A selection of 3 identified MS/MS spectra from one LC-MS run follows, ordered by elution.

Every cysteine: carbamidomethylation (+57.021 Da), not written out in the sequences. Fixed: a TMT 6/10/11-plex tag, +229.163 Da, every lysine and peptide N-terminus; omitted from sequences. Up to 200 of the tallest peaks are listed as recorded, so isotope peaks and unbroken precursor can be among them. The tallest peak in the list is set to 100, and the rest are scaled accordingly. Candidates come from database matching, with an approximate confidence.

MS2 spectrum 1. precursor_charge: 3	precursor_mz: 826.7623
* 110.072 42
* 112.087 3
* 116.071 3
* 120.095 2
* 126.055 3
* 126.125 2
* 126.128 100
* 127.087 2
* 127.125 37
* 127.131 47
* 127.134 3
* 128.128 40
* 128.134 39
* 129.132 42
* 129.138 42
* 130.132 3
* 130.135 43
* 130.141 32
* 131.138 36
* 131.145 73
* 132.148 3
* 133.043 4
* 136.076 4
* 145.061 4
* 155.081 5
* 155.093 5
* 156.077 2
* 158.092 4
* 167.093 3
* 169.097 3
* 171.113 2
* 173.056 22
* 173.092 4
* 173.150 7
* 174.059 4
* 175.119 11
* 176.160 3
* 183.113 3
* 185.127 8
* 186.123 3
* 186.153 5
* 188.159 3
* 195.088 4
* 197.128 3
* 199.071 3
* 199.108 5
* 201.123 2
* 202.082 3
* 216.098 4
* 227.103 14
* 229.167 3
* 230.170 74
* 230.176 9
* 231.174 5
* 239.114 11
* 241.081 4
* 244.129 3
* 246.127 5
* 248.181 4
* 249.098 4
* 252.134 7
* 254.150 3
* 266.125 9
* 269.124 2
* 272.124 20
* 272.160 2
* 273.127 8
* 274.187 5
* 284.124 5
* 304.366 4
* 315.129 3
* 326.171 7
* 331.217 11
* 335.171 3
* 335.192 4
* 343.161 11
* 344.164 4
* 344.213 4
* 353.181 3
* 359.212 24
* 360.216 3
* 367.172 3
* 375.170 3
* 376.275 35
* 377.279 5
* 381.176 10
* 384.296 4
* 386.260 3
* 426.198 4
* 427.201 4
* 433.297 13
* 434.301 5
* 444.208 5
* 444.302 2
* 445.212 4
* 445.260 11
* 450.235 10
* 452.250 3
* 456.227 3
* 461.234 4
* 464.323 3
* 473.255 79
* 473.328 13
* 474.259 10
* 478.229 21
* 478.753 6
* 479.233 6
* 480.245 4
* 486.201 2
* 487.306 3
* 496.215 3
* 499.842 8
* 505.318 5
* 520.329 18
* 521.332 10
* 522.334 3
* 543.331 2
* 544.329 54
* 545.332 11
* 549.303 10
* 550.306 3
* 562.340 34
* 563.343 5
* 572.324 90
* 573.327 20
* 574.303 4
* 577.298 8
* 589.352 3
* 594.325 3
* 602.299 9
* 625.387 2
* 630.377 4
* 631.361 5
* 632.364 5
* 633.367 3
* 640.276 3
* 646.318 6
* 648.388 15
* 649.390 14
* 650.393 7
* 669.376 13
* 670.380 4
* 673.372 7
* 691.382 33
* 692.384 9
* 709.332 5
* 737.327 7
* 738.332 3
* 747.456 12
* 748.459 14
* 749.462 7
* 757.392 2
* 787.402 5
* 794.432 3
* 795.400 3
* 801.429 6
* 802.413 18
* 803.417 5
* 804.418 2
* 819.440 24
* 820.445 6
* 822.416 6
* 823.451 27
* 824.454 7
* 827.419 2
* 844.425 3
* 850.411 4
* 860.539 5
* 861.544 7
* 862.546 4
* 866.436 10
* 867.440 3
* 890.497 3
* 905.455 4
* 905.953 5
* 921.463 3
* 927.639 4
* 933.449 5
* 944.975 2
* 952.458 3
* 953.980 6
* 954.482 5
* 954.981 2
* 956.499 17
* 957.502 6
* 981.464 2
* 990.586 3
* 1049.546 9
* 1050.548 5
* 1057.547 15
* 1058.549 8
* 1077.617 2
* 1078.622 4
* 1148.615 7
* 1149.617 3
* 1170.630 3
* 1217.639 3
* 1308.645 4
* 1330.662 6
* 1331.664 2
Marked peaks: 110.072 Imm-H, 126.125 reporter ion, 126.128 reporter ion, 127.087 internal-PG-28, 127.125 reporter ion, 127.131 reporter ion, 127.134 reporter ion, 128.128 reporter ion, 128.134 reporter ion, 129.132 reporter ion, 129.138 reporter ion, 130.132 reporter ion, 130.135 reporter ion, 130.141 reporter ion, 131.138 reporter ion, 131.145 reporter ion, 132.148 reporter ion 13C, 133.043 Imm-C(cam), 155.081 internal-PG, 197.128 internal-VP, 199.108 internal-PE-28, 227.103 internal-PE, 230.170 tag ion, 231.174 tag ion 13C, 239.114 internal-TH, 252.134 internal-PPG, 266.125 internal-HQ, 284.124 internal-GPE, 315.129 internal-QEG, 326.171 internal-PEV, 331.217 a1, 359.212 b1, 360.216 b1 13C, 367.172 internal-THQ, 375.170 internal-CIT, 376.275 y1, 377.279 y1 13C, 381.176 internal-PGPE, 445.260 a2, 456.227 b2-17, 473.255 b2, 474.259 b2 13C, 478.229 internal-PPGPE, 478.753 y6^2+, 479.233 internal-PPGPE 13C, 480.245 internal-PGPEV, 486.201 internal-PEVC, 487.306 y2-18, 496.215 internal-THQE, 505.318 y2, 544.329 a3, 545.332 a3 13C, 562.340 y3, 563.343 y3 13C, 572.324 b3, 573.327 b3 13C, 577.298 internal-PPGPEV, 640.276 internal-PGPEVC, 669.376 b4, 670.380 b4 13C, 673.372 y4-18, 691.382 y4, 692.384 y4 13C, 801.429 y5-18, 802.413 y5-17, 803.417 y5-17 13C, 804.418 y5-17 13C2, 819.440 y5, 820.445 y5 13C, 823.451 b6, 824.454 b6 13C, 905.455 y14^2+, 905.953 y14^2+ 13C, 944.975 y15-18^2+, 953.980 y15^2+, 954.482 y15^2+ 13C, 954.981 y15^2+ 13C2, 956.499 y6, 957.502 y6 13C, 1049.546 b8, 1050.548 b8 13C, 1057.547 y7, 1058.549 y7 13C, 1148.615 b9, 1149.617 b9 13C, 1170.630 y8, 1308.645 b10, 1330.662 y9, 1331.664 y9 13C
Likeliest peptide: ENVPPGPEVCITHQEGEK
Confidence in the match: 99%
Looks chimeric with: ELAEDGYSGVEVR, charge 2, m/z 826.92; its peaks: 175.119 y1, 274.187 y2, 543.331 b3, 787.402 b5, 844.425 b6, 866.436 y8, 981.464 y9

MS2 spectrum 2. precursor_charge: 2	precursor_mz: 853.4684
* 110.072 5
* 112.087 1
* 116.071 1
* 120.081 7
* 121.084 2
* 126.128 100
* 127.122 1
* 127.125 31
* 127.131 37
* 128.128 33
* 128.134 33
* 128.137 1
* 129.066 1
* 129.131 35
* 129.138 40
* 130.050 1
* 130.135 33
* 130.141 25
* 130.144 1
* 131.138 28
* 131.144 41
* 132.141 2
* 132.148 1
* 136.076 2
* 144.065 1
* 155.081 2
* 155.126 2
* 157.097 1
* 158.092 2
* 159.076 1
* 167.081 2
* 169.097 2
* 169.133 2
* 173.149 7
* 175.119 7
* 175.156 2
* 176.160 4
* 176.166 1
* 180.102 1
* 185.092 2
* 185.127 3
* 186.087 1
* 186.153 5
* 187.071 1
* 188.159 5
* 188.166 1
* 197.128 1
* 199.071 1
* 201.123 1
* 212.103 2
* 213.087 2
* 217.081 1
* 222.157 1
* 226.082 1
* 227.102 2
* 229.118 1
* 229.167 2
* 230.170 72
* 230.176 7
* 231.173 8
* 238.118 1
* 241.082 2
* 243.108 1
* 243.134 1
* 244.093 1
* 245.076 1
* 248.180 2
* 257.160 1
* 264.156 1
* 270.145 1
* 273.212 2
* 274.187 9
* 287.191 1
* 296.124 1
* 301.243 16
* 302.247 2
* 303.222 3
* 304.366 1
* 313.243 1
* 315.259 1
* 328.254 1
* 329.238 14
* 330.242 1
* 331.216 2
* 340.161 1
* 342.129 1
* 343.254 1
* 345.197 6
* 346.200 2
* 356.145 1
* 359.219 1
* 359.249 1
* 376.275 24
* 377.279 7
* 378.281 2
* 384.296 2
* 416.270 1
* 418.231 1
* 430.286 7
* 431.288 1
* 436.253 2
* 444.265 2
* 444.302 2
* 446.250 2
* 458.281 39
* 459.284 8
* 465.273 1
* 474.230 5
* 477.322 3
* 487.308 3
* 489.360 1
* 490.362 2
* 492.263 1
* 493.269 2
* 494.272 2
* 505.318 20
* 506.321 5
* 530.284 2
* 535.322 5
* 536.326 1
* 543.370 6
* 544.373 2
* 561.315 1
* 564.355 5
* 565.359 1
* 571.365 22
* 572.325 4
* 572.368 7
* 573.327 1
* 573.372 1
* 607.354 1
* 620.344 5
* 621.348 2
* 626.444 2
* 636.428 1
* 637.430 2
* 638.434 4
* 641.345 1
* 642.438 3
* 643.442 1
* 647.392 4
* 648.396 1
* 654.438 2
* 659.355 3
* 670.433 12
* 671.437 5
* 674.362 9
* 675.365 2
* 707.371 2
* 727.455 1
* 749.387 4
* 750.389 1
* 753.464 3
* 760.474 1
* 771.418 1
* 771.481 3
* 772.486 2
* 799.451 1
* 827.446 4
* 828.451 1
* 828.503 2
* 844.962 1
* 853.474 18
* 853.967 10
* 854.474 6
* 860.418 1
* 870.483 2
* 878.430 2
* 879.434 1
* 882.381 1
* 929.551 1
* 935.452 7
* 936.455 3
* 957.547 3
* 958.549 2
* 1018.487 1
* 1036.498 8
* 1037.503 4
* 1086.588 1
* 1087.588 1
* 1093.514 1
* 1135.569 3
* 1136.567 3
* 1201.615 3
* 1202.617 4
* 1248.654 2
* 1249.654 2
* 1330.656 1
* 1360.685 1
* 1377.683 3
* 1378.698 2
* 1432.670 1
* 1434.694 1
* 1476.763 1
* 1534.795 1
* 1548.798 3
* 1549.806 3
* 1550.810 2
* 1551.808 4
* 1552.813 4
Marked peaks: 126.128 reporter ion, 127.122 reporter ion, 127.125 reporter ion, 127.131 reporter ion, 128.128 reporter ion, 128.134 reporter ion, 128.137 reporter ion, 129.131 reporter ion, 129.138 reporter ion, 130.135 reporter ion, 130.141 reporter ion, 130.144 reporter ion, 131.138 reporter ion, 131.144 reporter ion, 132.141 reporter ion 13C, 132.148 reporter ion 13C, 159.076 internal-TG, 187.071 internal-GE, 201.123 internal-VT, 217.081 internal-ED-28, 230.170 tag ion, 231.173 tag ion 13C, 243.134 internal-EL, 245.076 internal-ED, 301.243 a1, 302.247 a1 13C, 329.238 b1, 330.242 b1 13C, 359.249 y1-17, 376.275 y1, 377.279 y1 13C, 378.281 y1 13C2, 430.286 a2, 431.288 a2 13C, 458.281 b2, 459.284 b2 13C, 487.308 y2-18, 505.318 y2, 506.321 y2 13C, 543.370 a3, 544.373 a3 13C, 571.365 b3, 572.368 b3 13C, 573.372 b3 13C2, 620.344 y3, 621.348 y3 13C, 642.438 a4, 643.442 a4 13C, 670.433 b4, 671.437 b4 13C, 749.387 y4, 750.389 y4 13C, 753.464 b5-18, 771.481 b5, 772.486 b5 13C, 828.503 b6, 860.418 y5-18, 878.430 y5, 879.434 y5 13C, 929.551 a7, 935.452 y6, 936.455 y6 13C, 957.547 b7, 958.549 b7 13C, 1018.487 y7-18, 1036.498 y7, 1037.503 y7 13C, 1086.588 b8, 1087.588 b8 13C, 1135.569 y8, 1136.567 y8 13C, 1201.615 b9, 1202.617 b9 13C, 1248.654 y9, 1249.654 y9 13C, 1330.656 b10, 1377.683 y10, 1378.698 y10 13C
Likeliest peptide: VELVTGEEDEK
Confidence in the match: 99%

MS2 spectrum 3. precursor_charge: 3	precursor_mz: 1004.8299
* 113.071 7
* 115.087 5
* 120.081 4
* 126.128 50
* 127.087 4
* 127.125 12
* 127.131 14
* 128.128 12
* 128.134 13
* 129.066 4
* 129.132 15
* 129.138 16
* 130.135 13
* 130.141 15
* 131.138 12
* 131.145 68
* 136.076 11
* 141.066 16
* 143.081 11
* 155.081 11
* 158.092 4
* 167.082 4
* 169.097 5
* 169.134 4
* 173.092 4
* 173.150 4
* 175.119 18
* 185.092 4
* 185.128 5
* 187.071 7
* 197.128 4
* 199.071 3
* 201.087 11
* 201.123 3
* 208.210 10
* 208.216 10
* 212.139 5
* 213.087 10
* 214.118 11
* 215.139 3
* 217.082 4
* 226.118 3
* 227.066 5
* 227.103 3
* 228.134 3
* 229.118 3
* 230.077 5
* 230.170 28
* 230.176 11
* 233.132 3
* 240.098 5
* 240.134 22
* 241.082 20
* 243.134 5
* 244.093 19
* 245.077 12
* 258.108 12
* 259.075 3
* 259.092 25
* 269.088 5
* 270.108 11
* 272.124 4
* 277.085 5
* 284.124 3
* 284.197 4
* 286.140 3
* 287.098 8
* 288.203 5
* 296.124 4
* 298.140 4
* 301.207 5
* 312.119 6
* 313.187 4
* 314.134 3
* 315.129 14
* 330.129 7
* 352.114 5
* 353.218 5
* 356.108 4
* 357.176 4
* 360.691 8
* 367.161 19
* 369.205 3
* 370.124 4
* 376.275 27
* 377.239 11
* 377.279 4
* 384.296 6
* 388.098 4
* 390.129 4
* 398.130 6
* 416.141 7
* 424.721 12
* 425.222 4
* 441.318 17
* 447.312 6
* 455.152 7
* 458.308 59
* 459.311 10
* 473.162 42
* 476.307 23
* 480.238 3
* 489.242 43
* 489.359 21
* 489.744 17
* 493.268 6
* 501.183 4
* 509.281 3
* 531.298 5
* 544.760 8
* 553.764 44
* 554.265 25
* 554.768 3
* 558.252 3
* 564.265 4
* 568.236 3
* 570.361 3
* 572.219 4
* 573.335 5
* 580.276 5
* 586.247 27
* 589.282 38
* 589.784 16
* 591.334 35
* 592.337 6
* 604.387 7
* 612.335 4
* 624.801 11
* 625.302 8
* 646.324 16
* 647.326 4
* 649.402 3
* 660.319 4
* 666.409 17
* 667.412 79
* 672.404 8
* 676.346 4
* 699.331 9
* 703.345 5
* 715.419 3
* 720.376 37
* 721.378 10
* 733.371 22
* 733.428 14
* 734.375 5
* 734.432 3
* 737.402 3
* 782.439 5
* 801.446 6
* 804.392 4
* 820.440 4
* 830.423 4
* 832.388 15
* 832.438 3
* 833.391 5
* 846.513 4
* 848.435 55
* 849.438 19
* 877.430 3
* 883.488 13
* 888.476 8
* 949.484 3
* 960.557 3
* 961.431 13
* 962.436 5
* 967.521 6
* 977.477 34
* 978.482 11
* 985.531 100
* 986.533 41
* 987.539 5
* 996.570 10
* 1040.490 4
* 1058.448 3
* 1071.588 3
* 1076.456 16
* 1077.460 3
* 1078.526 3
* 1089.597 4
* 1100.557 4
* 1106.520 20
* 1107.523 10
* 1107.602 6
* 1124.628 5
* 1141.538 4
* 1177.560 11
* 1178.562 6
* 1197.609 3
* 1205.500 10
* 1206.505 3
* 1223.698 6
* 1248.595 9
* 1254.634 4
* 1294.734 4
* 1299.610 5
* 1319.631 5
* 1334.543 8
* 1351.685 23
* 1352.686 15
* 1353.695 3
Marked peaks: 120.081 Imm-F, 126.128 reporter ion, 127.125 reporter ion, 127.131 reporter ion, 128.128 reporter ion, 128.134 reporter ion, 129.132 reporter ion, 129.138 reporter ion, 130.135 reporter ion, 130.141 reporter ion, 131.138 reporter ion, 131.145 reporter ion, 158.092 y1-17, 175.119 y1, 214.118 internal-AAA, 230.170 tag ion, 270.108 internal-GPD, 272.124 internal-EAA, 284.124 internal-EPG, 284.197 internal-GLL, 286.140 internal-DGL, 288.203 y2, 296.124 internal-PSE-18, 298.140 internal-AEP, 312.119 internal-EEA-18, 314.134 internal-PSE, 330.129 internal-EEA, 367.161 internal-PGPD, 377.239 b1, 458.308 y4, 459.311 y4 13C, 476.307 b2, 493.268 y9^2+, 573.335 y5, 591.334 b3, 592.337 b3 13C, 672.404 y6, 676.346 y13^2+, 720.376 b4, 721.378 b4 13C, 801.446 y7, 820.440 a5, 830.423 b5-18, 848.435 b5, 849.438 b5 13C, 888.476 y8, 949.484 a6, 967.521 y9-18, 977.477 b6, 978.482 b6 13C, 985.531 y9, 986.533 y9 13C, 987.539 y9 13C2, 1078.526 a7, 1100.557 y10, 1106.520 b7, 1107.523 b7 13C, 1177.560 b8, 1178.562 b8 13C, 1197.609 y11, 1248.595 b9, 1254.634 y12, 1319.631 b10, 1351.685 y13, 1352.686 y13 13C, 1353.695 y13 13C2
Likeliest peptide: FVDEQEEAAAAAAEPGPDPSEVDGLLR
Confidence in the match: 99%

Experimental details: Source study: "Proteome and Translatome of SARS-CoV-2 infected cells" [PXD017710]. The sample under study is from Homo sapiens. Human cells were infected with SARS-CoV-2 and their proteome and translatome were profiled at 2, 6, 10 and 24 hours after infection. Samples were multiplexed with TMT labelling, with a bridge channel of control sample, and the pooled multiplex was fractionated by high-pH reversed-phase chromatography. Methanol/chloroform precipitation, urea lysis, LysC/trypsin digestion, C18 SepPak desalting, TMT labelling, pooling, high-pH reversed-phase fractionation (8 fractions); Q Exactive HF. The sample: run type: fraction series; material: cells; fraction: 1. The proteins underwent trypsin digestion. Instrument used: Q Exactive HF. Fragmentation used: HCD.